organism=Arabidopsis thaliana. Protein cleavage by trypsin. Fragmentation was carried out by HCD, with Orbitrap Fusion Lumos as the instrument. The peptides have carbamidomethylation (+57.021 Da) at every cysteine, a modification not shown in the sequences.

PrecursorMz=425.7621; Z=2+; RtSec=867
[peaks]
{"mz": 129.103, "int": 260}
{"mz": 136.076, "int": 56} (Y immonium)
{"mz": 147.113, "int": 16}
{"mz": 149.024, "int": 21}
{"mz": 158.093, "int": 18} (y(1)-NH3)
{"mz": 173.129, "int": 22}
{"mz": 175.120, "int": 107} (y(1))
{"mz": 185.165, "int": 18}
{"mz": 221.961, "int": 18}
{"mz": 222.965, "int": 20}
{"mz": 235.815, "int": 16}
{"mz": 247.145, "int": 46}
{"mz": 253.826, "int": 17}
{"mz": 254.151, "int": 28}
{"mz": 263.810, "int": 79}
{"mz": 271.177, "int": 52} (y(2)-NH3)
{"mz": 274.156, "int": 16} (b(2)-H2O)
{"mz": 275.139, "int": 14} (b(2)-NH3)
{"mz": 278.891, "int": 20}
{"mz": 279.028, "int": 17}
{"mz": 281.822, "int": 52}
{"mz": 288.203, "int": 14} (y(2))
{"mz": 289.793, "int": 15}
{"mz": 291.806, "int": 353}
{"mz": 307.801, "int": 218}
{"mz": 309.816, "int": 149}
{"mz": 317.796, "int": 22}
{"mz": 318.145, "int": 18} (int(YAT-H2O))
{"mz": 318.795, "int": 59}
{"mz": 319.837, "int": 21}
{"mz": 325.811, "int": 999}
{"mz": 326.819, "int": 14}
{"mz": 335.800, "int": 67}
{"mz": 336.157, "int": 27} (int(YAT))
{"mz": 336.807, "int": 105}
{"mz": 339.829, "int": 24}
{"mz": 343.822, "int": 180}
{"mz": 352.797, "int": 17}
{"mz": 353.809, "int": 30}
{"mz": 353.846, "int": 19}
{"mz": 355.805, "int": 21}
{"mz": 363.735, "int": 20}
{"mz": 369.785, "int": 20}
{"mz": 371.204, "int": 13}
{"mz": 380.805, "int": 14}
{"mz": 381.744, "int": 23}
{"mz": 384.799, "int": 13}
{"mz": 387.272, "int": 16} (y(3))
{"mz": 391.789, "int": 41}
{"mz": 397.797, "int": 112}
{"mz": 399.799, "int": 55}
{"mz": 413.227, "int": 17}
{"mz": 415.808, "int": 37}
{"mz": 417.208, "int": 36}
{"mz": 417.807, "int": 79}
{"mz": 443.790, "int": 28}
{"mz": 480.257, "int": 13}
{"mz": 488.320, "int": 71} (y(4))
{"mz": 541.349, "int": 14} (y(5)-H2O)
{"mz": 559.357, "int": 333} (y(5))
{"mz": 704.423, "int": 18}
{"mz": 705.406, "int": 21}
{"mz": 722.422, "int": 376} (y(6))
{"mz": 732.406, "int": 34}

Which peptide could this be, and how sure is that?
KYATVIR (0.99)

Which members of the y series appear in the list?
y1, y2, y3, y4, y5 and y6.

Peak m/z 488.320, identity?
The peak at m/z 488.320 comes from y(4), that is, the last 4 residues (TVIR), charge 1+.